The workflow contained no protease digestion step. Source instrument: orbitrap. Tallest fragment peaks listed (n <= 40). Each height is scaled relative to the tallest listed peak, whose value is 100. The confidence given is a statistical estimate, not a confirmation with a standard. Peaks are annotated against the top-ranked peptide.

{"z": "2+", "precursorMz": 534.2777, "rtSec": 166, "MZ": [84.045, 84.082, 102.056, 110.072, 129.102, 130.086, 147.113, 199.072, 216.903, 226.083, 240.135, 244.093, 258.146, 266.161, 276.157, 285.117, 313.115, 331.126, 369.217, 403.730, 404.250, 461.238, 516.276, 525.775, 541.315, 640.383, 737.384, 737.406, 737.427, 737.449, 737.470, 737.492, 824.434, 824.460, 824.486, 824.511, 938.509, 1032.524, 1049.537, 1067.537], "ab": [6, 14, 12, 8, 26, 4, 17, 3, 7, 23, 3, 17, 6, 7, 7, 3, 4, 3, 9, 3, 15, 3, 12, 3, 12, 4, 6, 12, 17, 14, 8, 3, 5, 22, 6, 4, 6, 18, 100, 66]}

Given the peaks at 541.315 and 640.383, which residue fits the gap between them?
Delta = 99.068; match: valine (V) (residue mass 99.068).

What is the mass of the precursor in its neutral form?
A neutral mass of 1066.541 Da follows from (m/z − 1.00728) × 2.

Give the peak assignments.
84.045: imm E-H2O; 84.082: imm K-NH3; 102.056: a1; 110.072: imm H; 129.102: y1-H2O; 130.086: y1-NH3; 147.113: y1; 226.083: b2-H2O; 244.093: b2; 258.146: y2-H2O; 276.157: y2; 313.115: b3-H2O; 331.126: b3; 369.217: y6^2+; 403.730: y7-H2O^2+; 404.250: y3; 461.238: y8-NH3^2+; 525.775: p-NH3^2+; 541.315: y4; 640.383: y5; 737.427: y6; 824.460: y7; 938.509: y8

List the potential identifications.
ENSPVHKEK - secure